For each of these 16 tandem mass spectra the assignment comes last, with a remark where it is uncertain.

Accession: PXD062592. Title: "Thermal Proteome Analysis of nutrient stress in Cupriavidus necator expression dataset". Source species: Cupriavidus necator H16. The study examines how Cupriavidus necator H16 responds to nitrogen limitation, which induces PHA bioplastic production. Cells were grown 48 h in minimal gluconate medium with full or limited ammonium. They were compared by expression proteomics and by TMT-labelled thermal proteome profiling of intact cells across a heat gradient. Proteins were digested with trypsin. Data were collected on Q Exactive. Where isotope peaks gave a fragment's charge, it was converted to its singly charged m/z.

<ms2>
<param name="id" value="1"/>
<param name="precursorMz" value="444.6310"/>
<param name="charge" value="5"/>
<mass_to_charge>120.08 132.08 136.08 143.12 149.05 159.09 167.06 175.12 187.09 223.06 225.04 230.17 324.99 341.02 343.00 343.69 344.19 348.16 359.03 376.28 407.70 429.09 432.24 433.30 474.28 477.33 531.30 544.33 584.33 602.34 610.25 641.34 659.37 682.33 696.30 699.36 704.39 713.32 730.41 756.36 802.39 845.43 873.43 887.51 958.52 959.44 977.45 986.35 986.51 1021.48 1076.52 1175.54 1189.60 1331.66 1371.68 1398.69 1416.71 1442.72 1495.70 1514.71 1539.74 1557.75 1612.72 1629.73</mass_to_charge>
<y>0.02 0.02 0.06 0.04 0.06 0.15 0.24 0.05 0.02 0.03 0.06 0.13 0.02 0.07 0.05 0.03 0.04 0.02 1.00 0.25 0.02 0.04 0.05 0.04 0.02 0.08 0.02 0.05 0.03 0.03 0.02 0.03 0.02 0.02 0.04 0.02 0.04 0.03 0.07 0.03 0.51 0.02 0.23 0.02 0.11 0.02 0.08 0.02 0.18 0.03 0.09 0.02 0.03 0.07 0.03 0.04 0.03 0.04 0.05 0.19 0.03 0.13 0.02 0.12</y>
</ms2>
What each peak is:
136.08  imm Y
230.17  tag ion
344.19  b4(2+)
376.28  y1
477.33  y2
802.39  b5
845.43  a6
873.43  b6
958.52  a7
986.51  b7
1021.48  y6
1514.71  b11
1612.72  b12-NH3
1629.73  b12
Putative peptide: [TMT6plex]-DRGEDALIVYDDLTK[TMT6plex] and a calcium ion in place of two protons (+37.947 Da), position not fixed by the fragments
Match probability: 0.90
Other candidates: none found
Observed mass: 2218.119 Da

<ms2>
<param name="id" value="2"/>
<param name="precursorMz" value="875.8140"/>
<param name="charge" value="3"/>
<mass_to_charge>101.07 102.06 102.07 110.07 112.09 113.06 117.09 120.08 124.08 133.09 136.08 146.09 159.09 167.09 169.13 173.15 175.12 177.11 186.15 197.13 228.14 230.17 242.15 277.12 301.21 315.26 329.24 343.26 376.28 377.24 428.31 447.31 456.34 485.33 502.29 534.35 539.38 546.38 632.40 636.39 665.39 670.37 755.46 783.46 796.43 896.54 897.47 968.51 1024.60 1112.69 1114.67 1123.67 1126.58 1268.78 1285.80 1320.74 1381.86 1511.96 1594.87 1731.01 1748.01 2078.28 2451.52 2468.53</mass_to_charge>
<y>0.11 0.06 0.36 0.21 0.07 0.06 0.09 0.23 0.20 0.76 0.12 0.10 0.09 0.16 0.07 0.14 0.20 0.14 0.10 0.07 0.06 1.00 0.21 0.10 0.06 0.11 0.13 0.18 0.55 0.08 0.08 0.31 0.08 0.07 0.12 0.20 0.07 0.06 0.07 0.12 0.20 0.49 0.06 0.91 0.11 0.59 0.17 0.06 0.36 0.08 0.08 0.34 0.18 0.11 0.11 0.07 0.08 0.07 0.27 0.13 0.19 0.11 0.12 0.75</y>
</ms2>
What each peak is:
101.07  imm Q
102.06  imm E
120.08  imm F
230.17  tag ion
301.21  b1
376.28  y1
447.31  y2
502.29  b4
534.35  y3
665.39  y4
670.37  b6
755.46  a7
783.46  b7
796.43  y5
896.54  b8
897.47  y6
968.51  y7
1024.60  b9
1123.67  b10
1126.58  y9
Putative peptide: [TMT6plex]-AGGSPAILQVFEVGTATMMSAK[TMT6plex] as its M+1 isotope
Match probability: 0.99
Other candidates: none found
Modifications: a TMT 6/10/11-plex tag on the N-terminus and a TMT 6/10/11-plex tag on K22; Elemental formula: C110[13C]8H196N26[15N]2O34S2; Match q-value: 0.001; Observed mass: 2624.420 Da (M+1 peak)

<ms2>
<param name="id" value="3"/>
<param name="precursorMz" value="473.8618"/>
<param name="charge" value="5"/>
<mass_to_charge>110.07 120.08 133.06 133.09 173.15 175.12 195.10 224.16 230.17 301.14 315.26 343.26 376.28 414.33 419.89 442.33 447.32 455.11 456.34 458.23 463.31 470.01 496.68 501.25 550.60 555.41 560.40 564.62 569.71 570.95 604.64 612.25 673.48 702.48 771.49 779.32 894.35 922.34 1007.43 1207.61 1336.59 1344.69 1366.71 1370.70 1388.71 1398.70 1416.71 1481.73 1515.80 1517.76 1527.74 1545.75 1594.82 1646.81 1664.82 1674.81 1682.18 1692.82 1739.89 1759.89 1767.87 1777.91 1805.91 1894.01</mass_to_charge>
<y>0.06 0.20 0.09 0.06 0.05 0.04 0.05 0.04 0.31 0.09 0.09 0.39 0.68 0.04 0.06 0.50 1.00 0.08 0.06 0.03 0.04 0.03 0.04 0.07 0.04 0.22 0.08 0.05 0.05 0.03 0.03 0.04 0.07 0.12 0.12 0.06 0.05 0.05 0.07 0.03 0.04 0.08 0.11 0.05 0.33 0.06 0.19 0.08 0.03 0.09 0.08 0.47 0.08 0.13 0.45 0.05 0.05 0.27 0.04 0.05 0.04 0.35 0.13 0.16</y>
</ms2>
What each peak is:
110.07  imm H
120.08  imm F
224.16  y2(2+)
230.17  tag ion
315.26  a1
343.26  b1
376.28  y1
414.33  a2
442.33  b2
447.32  y2
555.41  b3
560.40  y3
673.48  y4
771.49  b5
1388.71  a11
1398.70  b11-H2O
1416.71  b11
1481.73  y11
1517.76  a12
1527.74  b12-H2O
1545.75  b12
1594.82  y12
1664.82  a13
1674.81  b13-H2O
1692.82  b13
1777.91  a14
1805.91  b14
Putative peptide: [TMT6plex]-LVITDLDGNAHEFLIAK[TMT6plex] + a calcium ion in place of two protons (+37.947 Da) (site open)
Match probability: 0.90
Other candidates: none found
Observed mass: 2364.273 Da

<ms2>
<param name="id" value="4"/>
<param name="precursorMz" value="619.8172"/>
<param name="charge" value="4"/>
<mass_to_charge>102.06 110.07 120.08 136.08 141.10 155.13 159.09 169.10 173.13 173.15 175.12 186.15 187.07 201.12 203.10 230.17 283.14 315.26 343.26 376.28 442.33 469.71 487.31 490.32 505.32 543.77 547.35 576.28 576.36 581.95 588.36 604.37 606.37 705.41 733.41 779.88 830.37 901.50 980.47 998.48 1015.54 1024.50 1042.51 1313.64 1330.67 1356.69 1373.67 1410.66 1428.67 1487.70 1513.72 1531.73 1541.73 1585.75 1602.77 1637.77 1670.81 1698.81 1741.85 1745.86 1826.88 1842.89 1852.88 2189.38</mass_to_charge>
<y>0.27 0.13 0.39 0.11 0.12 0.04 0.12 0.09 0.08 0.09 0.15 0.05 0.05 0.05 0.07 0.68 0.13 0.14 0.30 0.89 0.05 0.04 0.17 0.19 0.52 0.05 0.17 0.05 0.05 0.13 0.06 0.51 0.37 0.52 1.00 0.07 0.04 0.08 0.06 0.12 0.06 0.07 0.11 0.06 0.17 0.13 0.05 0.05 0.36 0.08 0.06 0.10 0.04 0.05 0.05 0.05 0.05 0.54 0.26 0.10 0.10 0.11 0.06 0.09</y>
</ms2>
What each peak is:
102.06  imm E
120.08  imm F
141.10  internal PA-CO
169.10  internal PA
187.07  internal GE
203.10  internal TT
230.17  tag ion
283.14  internal PAN
315.26  a1
343.26  b1
376.28  y1
487.31  y2-H2O
490.32  b2
505.32  y2
547.35  b3
588.36  y3-H2O
604.37  b4
606.37  y3
705.41  a5
733.41  b5
779.88  y13-NH3(2+)
901.50  b7
1015.54  b8
1410.66  b11-H2O
1428.67  b11
1670.81  a15
1698.81  b15
1852.88  b17-H2O
Putative peptide: [TMT6plex]-LFGGEPANFLDVGGGATTEK[TMT6plex] + a calcium ion in place of two protons (+37.947 Da) (site open)
Match probability: 0.90
Other candidates: none found
Observed mass: 2475.240 Da

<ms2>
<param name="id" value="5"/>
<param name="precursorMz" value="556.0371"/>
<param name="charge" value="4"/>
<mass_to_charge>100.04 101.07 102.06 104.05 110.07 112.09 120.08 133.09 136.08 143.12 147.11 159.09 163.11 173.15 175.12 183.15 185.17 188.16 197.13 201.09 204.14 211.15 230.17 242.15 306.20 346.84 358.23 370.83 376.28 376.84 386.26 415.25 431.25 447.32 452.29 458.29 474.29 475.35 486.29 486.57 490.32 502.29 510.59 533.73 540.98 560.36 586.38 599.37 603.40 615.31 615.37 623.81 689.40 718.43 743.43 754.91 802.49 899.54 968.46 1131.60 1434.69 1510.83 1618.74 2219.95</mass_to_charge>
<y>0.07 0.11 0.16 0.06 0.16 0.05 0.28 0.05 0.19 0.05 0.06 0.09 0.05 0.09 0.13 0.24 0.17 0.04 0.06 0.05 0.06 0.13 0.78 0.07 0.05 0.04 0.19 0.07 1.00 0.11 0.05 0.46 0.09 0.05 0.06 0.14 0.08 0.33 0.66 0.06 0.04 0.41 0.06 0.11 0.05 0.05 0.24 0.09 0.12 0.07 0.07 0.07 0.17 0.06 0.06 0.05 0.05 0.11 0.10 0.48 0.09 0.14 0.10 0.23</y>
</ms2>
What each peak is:
101.07  imm Q
104.05  imm M
136.08  imm Y
230.17  tag ion
242.15  internal IQ
358.23  b1
376.28  y1
415.25  b2
458.29  a3
475.35  y2
486.29  b3
586.38  y3-NH3
599.37  b4
603.40  y3
615.31  y8-NH3(2+)
623.81  y8(2+)
1131.60  y7
1618.74  b12
Putative peptide: [TMT6plex]-QGAIQTM[Oxidation]DYLVDQVK[TMT6plex] with a calcium ion in place of two protons (+37.947 Da) (unlocalised)
Match probability: 0.90
Other candidates: none found
Observed mass: 2220.119 Da

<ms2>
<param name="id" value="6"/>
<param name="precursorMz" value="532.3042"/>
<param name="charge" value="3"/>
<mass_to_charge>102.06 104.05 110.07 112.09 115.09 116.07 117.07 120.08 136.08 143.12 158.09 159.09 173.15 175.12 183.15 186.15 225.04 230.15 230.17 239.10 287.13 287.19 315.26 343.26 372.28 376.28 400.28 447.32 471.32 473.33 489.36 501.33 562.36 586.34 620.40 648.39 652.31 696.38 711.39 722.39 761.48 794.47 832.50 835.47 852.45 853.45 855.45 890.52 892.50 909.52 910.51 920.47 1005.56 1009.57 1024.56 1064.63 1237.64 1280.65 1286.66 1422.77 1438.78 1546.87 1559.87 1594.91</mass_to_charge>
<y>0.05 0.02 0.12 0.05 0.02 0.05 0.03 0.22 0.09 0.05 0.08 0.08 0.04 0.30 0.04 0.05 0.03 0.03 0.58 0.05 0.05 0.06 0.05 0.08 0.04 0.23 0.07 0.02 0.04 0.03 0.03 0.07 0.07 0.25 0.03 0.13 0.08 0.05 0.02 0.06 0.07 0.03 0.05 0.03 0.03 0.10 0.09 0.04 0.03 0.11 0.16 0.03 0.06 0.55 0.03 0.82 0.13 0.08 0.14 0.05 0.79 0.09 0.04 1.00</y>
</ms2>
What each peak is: no ion series assigned
Putative peptide: unknown
Observed mass: 1593.891 Da

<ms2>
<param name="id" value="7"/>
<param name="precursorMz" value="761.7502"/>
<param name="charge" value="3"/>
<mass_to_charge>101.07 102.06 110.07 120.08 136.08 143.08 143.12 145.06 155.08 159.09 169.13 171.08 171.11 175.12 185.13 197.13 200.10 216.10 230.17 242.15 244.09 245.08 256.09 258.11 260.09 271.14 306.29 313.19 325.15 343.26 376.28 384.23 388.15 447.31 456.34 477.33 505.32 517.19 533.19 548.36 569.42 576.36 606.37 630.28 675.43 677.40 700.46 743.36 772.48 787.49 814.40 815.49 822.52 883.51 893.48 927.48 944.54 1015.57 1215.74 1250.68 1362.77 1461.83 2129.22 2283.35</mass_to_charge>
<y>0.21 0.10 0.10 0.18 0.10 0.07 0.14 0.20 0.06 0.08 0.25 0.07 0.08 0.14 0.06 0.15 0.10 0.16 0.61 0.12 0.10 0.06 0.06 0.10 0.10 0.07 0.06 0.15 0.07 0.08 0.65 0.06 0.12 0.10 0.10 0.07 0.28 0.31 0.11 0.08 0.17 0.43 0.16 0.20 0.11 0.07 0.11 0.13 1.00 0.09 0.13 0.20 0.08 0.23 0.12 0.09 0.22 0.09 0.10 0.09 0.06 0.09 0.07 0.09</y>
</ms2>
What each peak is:
102.06  imm E
230.17  tag ion
343.26  b1
376.28  y1
456.34  b2
505.32  y2
569.42  b3
606.37  y3
677.40  y4
700.46  b4
815.49  b5
893.48  y6
944.54  b6
1015.57  b7
Putative peptide: [TMT6plex]-ILIMDEATSSVDTATEK[TMT6plex] as its M+1 isotope
Match probability: 0.90
Other candidates: none found
Modifications: a TMT 6/10/11-plex tag on the N-terminus and a TMT 6/10/11-plex tag on K17; Elemental formula: C92[13C]8H170N20[15N]2O35S; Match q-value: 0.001; Observed mass: 2282.229 Da (M+1 peak)

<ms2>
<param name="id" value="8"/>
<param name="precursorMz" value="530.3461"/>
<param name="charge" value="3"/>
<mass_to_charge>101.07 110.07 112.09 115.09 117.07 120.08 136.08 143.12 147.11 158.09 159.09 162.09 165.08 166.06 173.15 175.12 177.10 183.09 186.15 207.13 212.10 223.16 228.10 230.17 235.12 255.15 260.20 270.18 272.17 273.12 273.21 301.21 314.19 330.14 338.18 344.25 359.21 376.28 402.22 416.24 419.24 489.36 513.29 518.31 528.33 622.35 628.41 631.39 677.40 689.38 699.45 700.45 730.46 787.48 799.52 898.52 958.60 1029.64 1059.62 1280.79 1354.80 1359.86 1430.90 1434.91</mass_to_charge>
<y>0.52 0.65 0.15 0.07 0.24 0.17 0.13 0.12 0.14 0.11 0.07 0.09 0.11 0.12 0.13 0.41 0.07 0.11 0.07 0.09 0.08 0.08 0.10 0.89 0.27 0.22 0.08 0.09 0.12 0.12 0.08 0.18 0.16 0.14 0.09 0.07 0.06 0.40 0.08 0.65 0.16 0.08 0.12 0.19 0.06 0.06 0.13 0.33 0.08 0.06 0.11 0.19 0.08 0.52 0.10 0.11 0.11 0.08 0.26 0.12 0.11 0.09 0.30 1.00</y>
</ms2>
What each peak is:
230.17  tag ion
359.21  b1
376.28  y1
489.36  y2
699.45  b2-NH3
958.60  b4
1029.64  b5
Putative peptide: [TMT6plex]-EK[TMT6plex]IEAAIK[TMT6plex]
Match probability: 0.80
Other candidates: none of these 0.20
Observed mass: 1588.016 Da

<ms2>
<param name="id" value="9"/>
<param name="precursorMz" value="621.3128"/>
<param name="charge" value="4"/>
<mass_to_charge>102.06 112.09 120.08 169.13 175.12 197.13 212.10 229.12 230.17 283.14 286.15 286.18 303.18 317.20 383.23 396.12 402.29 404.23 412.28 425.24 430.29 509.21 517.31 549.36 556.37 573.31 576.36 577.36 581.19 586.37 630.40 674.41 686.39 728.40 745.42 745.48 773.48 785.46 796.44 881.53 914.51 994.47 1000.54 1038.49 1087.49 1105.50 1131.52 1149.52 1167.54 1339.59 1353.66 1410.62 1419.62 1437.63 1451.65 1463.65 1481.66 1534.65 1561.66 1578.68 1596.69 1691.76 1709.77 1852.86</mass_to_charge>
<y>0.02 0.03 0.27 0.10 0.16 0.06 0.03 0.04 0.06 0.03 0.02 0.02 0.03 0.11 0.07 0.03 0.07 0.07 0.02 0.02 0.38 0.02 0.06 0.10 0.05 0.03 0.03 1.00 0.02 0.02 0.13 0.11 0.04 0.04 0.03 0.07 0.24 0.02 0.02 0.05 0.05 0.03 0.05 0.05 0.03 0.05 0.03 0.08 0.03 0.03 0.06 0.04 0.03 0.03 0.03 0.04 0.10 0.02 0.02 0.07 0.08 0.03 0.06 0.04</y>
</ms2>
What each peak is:
112.09  imm R-NH3
120.08  imm F
169.13  internal PV-CO
175.12  y1
197.13  internal PV
229.12  internal ID
230.17  tag ion
286.15  y2-NH3
303.18  y2
317.20  b1
402.29  a2
404.23  y3
412.28  b2-H2O
425.24  internal PVID
430.29  b2
517.31  y4
549.36  a3
577.36  b3
630.40  y5
674.41  b4
728.40  y6-NH3
745.42  y6
745.48  a5
773.48  b5
1000.54  y9
1149.52  y10-H2O
1167.54  y10
1339.59  y12
1410.62  y13
1463.65  y14-H2O
1481.66  y14
1578.68  y15-H2O
1596.69  y15
1691.76  y16-H2O
1709.77  y16
1852.86  b16
Putative peptide: [TMT6plex]-SLFPVIDAAGDEPSADLLTQR with a calcium ion in place of two protons (+37.947 Da) (unlocalised)
Match probability: 0.45
Other candidates: [TMT6plex]-SIFPVIDAAGDEPSADLLTQR, carrying a calcium ion in place of two protons (+37.947 Da) at an undetermined site 0.45
Observed mass: 2481.222 Da

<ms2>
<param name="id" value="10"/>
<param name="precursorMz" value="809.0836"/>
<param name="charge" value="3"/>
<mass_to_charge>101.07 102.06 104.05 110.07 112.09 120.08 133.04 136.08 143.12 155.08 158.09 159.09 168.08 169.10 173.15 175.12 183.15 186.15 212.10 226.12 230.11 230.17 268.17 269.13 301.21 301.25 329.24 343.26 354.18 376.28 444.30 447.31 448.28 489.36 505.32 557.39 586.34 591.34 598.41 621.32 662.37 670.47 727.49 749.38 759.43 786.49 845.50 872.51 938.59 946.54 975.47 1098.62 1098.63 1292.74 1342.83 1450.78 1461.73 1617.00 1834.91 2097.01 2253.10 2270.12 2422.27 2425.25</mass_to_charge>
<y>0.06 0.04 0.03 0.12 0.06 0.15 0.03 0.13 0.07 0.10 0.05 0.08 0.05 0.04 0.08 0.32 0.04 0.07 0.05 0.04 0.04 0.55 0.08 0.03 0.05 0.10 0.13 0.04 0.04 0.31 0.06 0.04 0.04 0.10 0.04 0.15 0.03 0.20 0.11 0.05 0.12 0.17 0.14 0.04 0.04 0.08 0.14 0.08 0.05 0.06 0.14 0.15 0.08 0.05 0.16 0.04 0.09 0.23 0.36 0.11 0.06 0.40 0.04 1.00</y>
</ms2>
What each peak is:
101.07  imm Q
102.06  imm E
112.09  imm R-NH3
120.08  imm F
136.08  imm Y
158.09  y1-NH3
159.09  imm W
175.12  y1
230.17  tag ion
301.25  a1
329.24  b1
591.34  b3
621.32  y4
662.37  b4
749.38  y5
759.43  b5
872.51  b6
975.47  y7
1450.78  b11
1834.91  y15
2097.01  y17
2425.25  parent
Putative peptide: [TMT6plex]-VFDAPIVTQVEPEQPYWR + a sodium ion in place of a proton (+21.982 Da) (site open)
Match probability: 0.90
Other candidates: none found
Observed mass: 2424.229 Da

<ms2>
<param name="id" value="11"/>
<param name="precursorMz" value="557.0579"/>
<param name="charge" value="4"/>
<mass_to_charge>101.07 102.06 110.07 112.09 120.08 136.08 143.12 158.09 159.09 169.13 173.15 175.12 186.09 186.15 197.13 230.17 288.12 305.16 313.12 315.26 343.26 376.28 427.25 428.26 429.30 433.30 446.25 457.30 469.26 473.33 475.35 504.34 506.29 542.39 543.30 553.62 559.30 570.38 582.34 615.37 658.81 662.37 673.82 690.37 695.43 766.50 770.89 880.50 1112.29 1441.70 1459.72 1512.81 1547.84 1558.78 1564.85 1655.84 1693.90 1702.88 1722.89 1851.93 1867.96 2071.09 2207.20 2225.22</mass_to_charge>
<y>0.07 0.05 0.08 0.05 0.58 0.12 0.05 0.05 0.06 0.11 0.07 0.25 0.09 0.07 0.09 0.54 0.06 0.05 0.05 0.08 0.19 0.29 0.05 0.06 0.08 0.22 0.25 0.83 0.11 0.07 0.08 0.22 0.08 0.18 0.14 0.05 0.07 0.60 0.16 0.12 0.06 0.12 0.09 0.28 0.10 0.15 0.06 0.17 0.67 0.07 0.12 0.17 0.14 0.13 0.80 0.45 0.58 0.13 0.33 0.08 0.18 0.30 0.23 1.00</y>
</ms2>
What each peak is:
120.08  imm F
230.17  tag ion
315.26  a1
343.26  b1
376.28  y1
429.30  a2
433.30  y2
457.30  b2
504.34  y3
542.39  a3
570.38  b3
673.82  y11(2+)
766.50  b5
770.89  y13-H2O(2+)
1441.70  y12-H2O
1459.72  y12
1558.78  y13
1655.84  y14
2225.22  parent
Putative peptide: [TMT6plex]-LNIPVIFVSGGPMEAGK[TMT6plex] + a calcium ion in place of two protons (+37.947 Da) (site open)
Match probability: 0.90
Other candidates: none found
Observed mass: 2224.202 Da

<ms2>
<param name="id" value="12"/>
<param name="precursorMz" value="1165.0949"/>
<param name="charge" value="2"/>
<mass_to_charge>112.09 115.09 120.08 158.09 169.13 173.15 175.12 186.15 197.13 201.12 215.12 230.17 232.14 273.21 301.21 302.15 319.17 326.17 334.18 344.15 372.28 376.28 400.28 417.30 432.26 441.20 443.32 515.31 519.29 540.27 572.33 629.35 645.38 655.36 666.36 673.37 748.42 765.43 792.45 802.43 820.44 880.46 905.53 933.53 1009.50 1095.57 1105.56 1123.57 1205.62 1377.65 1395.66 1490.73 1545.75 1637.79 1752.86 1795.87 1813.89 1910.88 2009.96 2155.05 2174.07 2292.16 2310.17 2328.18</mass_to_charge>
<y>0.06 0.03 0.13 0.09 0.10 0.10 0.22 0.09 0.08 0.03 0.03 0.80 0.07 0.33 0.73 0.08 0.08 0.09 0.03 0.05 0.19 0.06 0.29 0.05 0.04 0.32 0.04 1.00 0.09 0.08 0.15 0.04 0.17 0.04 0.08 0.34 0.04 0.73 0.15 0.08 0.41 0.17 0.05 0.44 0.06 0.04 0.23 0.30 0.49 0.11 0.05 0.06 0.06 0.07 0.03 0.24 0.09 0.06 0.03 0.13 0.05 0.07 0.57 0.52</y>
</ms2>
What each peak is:
112.09  imm R-NH3
120.08  imm F
158.09  y1-NH3
175.12  y1
230.17  tag ion
273.21  a1
301.21  b1
372.28  a2
400.28  b2
515.31  b3
540.27  y9-H2O(2+)
802.43  y7-H2O
820.44  y7
1490.73  b11-H2O
1795.87  y15-H2O
1813.89  y15
2009.96  y17-H2O
2328.18  parent
Putative peptide: [TMT6plex]-AVDDSRAWTNYRFAAAER as its M+1 isotope
Match probability: 0.45
Other candidates: none of these 0.55
Observed mass: 2328.175 Da (M+1 peak)

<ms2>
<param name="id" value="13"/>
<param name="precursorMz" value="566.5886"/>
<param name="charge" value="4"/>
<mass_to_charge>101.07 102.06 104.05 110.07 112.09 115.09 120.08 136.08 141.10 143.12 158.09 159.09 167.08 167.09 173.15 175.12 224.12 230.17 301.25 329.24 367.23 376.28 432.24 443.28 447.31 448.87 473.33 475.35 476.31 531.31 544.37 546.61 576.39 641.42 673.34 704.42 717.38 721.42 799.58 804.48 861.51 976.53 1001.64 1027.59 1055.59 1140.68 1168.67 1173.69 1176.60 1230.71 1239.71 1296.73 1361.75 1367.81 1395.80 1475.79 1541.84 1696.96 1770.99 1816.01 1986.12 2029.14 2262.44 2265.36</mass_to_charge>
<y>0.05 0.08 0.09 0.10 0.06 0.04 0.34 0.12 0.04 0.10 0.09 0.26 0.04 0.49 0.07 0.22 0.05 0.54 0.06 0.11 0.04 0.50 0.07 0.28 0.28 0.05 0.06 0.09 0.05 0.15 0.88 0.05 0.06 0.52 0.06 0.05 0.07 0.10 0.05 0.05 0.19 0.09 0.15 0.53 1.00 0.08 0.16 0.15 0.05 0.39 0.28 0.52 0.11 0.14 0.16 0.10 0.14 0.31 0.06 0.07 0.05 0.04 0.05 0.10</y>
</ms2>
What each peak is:
110.07  imm H
120.08  imm F
230.17  tag ion
376.28  y1
447.31  y2
476.31  b2
544.37  y3
641.42  y4
804.48  b6
861.51  b7
1027.59  a8
1055.59  b8
1140.68  a9
1168.67  b9
1239.71  b10
1296.73  b11
1367.81  a12
1395.80  b12
Putative peptide: [TMT6plex]-FVLGASGH[Carbamidomethyl]IAGVINPPAK[TMT6plex]
Match probability: 0.90
Other candidates: none found
Modifications: a TMT 6/10/11-plex tag on the N-terminus, carbamidomethylation on H8 and a TMT 6/10/11-plex tag on K18; Elemental formula: C99[13C]8H173N25[15N]2O26; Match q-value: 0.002; Observed mass: 2262.325 Da

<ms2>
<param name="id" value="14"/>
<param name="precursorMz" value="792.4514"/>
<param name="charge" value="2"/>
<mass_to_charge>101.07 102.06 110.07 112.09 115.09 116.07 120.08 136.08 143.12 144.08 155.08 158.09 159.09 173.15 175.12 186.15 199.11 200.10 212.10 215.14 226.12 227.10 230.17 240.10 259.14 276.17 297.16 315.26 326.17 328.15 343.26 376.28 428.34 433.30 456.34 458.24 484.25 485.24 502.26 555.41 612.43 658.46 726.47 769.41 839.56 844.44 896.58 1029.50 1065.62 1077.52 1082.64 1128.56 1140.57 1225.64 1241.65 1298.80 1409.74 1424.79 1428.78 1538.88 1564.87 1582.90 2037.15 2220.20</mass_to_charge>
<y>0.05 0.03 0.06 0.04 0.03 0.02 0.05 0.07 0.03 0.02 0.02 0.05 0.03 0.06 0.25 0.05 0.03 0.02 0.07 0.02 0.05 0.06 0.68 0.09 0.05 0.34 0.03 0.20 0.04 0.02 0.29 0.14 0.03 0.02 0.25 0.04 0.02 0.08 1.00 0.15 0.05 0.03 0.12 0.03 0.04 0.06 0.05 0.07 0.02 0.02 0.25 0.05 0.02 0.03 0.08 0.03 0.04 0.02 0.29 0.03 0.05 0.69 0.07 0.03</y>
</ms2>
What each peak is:
102.06  imm E
112.09  imm R-NH3
158.09  y1-NH3
175.12  y1
199.11  internal PE-CO
227.10  internal PE
230.17  tag ion
259.14  y2-NH3
276.17  y2
315.26  a1
328.15  internal PET
343.26  b1
428.34  a2
456.34  b2
484.25  y4-H2O
485.24  y4-NH3
502.26  y4
555.41  b3
612.43  b4
726.47  b5
839.56  b6
896.58  b7
1029.50  y10
1065.62  b9-NH3
1082.64  b9
1128.56  y11
1241.65  y12
Putative peptide: [TMT6plex]-ILVGNLGADPETR
Match probability: 0.99
Other candidates: none found
Modifications: a TMT 6/10/11-plex tag on the N-terminus; Elemental formula: C66[13C]4H119N18[15N]O22; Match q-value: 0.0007; Observed mass: 1582.888 Da

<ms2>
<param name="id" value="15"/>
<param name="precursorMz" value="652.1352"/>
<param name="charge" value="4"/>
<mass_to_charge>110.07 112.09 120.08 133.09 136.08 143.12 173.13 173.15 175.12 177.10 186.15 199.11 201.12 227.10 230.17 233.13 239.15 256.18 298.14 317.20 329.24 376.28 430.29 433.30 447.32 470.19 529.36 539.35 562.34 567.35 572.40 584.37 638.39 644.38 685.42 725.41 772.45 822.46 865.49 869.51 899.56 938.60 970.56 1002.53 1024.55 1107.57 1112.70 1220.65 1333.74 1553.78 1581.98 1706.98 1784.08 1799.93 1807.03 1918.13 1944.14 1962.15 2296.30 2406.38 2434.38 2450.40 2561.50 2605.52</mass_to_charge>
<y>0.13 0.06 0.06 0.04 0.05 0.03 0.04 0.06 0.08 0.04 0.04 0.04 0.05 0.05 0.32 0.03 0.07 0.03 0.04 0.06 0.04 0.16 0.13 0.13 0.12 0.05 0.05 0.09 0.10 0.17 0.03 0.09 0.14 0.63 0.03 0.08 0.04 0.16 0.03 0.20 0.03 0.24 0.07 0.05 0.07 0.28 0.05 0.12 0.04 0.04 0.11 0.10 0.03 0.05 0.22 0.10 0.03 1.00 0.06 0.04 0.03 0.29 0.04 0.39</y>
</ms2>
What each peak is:
112.09  imm R-NH3
136.08  imm Y
199.11  internal TP
230.17  tag ion
256.18  internal VR
317.20  b1
376.28  y1
430.29  b2
433.30  y2
529.36  b3
562.34  y3
644.38  b4
725.41  y4
822.46  y5
899.56  b6
1024.55  y7
1581.98  b10
1706.98  y11
1784.08  b12
1944.14  y13-H2O
1962.15  y13
2605.52  parent
Putative peptide: [TMT6plex]-SLVDVRPIK[TMT6plex]DTTPYEGK[TMT6plex]
Match probability: 0.99
Other candidates: none found
Modifications: a TMT 6/10/11-plex tag on the N-terminus, a TMT 6/10/11-plex tag on K9 and a TMT 6/10/11-plex tag on K17; Elemental formula: C109[13C]12H200N25[15N]3O34; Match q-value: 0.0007; Observed mass: 2604.512 Da

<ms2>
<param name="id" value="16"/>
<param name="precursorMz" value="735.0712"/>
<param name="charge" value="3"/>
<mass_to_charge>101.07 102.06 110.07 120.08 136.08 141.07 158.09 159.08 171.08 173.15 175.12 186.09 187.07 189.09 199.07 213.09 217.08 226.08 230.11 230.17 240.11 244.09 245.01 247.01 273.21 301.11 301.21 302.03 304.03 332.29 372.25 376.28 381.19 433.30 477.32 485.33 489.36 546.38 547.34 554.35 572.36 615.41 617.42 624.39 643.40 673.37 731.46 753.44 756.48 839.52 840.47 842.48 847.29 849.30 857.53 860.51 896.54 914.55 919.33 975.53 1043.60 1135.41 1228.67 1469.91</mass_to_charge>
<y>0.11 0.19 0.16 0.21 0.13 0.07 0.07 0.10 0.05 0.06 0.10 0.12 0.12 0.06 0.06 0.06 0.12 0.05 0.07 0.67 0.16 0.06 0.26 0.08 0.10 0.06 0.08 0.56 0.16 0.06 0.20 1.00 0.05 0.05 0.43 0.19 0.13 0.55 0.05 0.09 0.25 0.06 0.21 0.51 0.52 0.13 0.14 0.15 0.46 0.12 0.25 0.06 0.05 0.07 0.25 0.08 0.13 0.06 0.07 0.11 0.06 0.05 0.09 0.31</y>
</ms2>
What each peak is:
102.06  imm E
141.07  internal SA-H2O
158.09  internal NA-CO
159.08  internal SA
186.09  internal NA
187.07  internal GE
226.08  internal EN-H2O
230.17  tag ion
244.09  internal EN
273.21  a1
301.11  internal GEN
301.21  b1
372.25  b2
376.28  y1
485.33  b3
489.36  y2
546.38  y3
554.35  b4-H2O
572.36  b4
615.41  a5
617.42  y4
643.40  b5
731.46  y5
756.48  b6
839.52  b7-H2O
857.53  b7
860.51  y6
896.54  b8-H2O
914.55  b8
975.53  y7
1043.60  b9
1228.67  b11
Putative peptide: [TMT6plex]-AAISALTGENADQ[Deamidated]NAGIK[TMT6plex]
Match probability: 0.98
Other candidates: none found
Modifications: a TMT 6/10/11-plex tag on the N-terminus, deamidation on Q13 and a TMT 6/10/11-plex tag on K18; Elemental formula: C88[13C]8H161N23[15N]2O33; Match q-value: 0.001; Observed mass: 2202.192 Da